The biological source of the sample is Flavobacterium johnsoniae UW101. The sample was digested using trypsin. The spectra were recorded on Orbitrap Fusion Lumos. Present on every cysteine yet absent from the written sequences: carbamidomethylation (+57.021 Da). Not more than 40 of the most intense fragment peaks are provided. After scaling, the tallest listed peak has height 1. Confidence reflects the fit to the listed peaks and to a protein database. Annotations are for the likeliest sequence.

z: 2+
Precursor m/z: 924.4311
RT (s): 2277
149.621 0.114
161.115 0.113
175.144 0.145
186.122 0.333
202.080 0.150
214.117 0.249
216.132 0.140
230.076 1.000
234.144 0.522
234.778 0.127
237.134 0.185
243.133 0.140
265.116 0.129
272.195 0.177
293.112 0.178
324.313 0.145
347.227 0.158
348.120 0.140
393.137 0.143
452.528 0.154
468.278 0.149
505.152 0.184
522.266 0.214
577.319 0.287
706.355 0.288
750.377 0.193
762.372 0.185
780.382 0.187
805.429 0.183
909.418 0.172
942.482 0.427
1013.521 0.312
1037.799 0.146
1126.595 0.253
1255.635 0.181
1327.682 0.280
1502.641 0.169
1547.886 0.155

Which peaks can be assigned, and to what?
  234.14 y2
  347.23 y3
  577.32 y5
  706.36 y6
  805.43 y7
  942.48 y8
  1013.52 y9
  1126.60 y10
  1255.64 y11
  230.08 b2
  393.14 b3
  216.13 y2-H2O
  505.15 b4-NH3
  202.08 a2
  237.13 int HV
  243.13 int EL
  265.12 int YE-CO
  293.11 int YE

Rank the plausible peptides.
DNYEAELAHVETELSK (confidence 99%)

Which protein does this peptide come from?
Hydrolase, TatD family (Fjoh_1278, A5FKF0), residues 75 to 90.

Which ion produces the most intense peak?
The ion observed at m/z 230.076 is b2. It represents the first 2 residues (DN), charge 1+.